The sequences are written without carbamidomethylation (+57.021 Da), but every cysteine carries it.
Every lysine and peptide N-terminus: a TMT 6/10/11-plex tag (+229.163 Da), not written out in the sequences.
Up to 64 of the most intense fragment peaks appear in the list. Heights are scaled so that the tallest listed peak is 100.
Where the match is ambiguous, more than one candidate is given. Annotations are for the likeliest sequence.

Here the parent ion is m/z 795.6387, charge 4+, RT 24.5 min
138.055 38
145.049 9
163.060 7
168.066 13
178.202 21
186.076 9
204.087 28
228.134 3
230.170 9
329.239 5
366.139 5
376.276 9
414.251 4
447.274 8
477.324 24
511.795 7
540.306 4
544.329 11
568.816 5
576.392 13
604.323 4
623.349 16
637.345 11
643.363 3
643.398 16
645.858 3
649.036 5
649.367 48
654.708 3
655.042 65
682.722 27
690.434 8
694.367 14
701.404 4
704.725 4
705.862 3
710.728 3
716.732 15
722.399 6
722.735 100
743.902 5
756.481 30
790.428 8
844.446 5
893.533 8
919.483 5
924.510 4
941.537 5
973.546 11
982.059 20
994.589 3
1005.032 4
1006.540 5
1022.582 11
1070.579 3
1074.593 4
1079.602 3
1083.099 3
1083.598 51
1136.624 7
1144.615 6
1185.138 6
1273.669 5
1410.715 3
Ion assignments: HexNAc fragment = 138.055, HexNAc-2H2O = 168.066, HexNAc-H2O = 186.076, HexNAc = 204.087, int(QV) = 228.134, intact tag = 230.170, b1 = 329.239, HexHexNAc = 366.139, y1 = 376.276, y5 2+ = 414.251, b6 2+ = 447.274, y2 = 477.324, b7 2+ = 511.795, b8 2+ = 540.306, b3 = 544.329, b9 2+ = 568.816, y3 = 576.392, y9 2+ = 604.323, b10 2+ = 637.345, b4 = 643.398, Y0 3+ = 655.042, y4 = 690.434, b11 2+ = 694.367, Y1 3+ = 722.735, b12 2+ = 743.902, b5 = 756.481, Y2 3+ = 790.428, Y3 3+ = 844.446, b6 = 893.533, y7-NH3 = 924.510, y7 = 941.537, Y0 2+ = 982.059, a7 = 994.589, b7 = 1022.582, y8 = 1070.579, b8 = 1079.602, Y1 2+ = 1083.598, b9 = 1136.624, Y2 2+ = 1185.138
Call: VSQVLHEGGHN(+1216.42)VTK
Chance of being right: 0.90
Modifications: an N-glycan of composition HexNAc2Hex5 on N11
Elemental formula: C126[13C]8H221N25[15N]2O60
Mass error: -0.8 ppm
Measured neutral mass: 3178.526 Da
Residues the ladder does not order: S2-Q3

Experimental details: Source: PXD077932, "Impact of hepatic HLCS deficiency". The sample was obtained from Mus musculus. The sample: run type: fraction series; material: liver; genotype: Hlcs floxed; time: 24 h fasted; tmt mix: eGFP-injected control and iCre-injected Hlcs liver knockout; fraction: 2. Cleaved with trypsin. The instrument was Orbitrap Fusion Lumos, and the fragmentation method was HCD.